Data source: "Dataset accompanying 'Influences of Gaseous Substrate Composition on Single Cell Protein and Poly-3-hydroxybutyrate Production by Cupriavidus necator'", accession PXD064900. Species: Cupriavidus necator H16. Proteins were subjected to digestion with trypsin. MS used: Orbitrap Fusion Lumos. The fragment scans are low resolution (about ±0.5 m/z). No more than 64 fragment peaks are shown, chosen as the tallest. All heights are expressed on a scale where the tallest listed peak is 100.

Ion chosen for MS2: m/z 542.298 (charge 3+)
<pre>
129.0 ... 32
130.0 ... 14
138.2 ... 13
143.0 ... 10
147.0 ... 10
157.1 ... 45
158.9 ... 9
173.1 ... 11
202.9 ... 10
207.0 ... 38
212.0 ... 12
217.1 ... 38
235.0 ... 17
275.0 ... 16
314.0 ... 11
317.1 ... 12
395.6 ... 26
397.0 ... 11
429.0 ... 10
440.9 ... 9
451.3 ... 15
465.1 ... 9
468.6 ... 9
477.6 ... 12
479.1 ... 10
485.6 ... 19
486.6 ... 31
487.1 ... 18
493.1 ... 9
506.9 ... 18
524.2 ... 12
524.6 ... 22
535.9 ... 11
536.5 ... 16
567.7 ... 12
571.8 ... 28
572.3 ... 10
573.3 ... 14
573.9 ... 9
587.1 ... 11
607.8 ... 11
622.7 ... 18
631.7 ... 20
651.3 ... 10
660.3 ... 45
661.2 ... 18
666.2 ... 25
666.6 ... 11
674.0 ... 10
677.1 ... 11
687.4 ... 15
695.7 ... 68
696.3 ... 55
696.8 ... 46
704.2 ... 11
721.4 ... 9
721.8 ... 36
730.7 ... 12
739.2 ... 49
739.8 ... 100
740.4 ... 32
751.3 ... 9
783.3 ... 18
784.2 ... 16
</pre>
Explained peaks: 147.0: y1+ +K; 687.4: y6+; 660.3: y12++; 695.7: y13++ +A; 739.2: y14++ +S; 235.0: b2+ +FS; 129.0: y1-H2O+; 217.1: b2-H2O+; 207.0: a2+; 536.5: prec-H2O+++
Possible identities:
#1 FSAGQGFKDAVNKKK | near certain
PTMs: none | Explained intensity: 25% | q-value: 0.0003 | Source protein: DNA-binding protein HU family (hupB3, Q0K1U9) | Position in protein: 79-93 | Protein's organism: Cupriavidus necator | Neutral mass: 1623.872 Da | Residues whose order the peaks leave open: G4-D9, A10-K14